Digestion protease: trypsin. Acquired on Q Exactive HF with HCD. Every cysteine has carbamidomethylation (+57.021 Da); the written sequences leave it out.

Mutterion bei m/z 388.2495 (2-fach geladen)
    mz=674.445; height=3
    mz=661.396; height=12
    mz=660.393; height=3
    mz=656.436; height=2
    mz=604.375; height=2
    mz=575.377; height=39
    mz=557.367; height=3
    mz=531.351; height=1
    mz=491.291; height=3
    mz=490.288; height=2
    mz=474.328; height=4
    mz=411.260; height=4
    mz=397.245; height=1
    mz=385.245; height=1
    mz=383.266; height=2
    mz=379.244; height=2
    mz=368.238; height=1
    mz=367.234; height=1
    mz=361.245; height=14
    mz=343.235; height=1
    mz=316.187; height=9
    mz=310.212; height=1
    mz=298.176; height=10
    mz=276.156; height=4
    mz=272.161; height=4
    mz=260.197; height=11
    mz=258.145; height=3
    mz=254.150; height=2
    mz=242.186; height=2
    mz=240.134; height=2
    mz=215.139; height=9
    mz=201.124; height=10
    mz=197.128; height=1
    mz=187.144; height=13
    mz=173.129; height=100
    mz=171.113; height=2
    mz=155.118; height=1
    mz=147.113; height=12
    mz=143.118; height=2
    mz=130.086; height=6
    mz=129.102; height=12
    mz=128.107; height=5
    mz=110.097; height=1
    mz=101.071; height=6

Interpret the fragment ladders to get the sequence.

Given a precursor m/z of 388.2495 and a charge of 2+, the neutral mass equals 774.484 Da.

y series (read from the C-terminus; start 19.018, water plus a proton):
y1 147.113: +128.095 = K
y2 260.197: +113.084 = L/I
y3 361.245: +101.048 = T
y4 474.328: +113.083 = L/I
y5 575.377: +101.049 = T
y6 674.445: +99.068 = V
The last y ion falls 101.05 short of MH+, which corresponds to T

The peptide assignment is TVTLTLK, for which the calculated mass is 774.485 Da. These steps cannot tell L from I.

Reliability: 0.99
Interpreted peaks: y1-H2O (129.10); y1-NH3 (130.09); y1 (147.11); a2 (173.13); internal TL-CO (187.14); internal TL-H2O (197.13); b2 (201.12); internal TL (215.14); y2-H2O (242.19); y2 (260.20); internal TLT-H2O (298.18); internal TLT (316.19); y3-H2O (343.24); y3 (361.25); p-H2O++ (379.24); b4-H2O (397.25); y4 (474.33); y5-H2O (557.37); y5 (575.38); y6-H2O (656.44); y6 (674.45)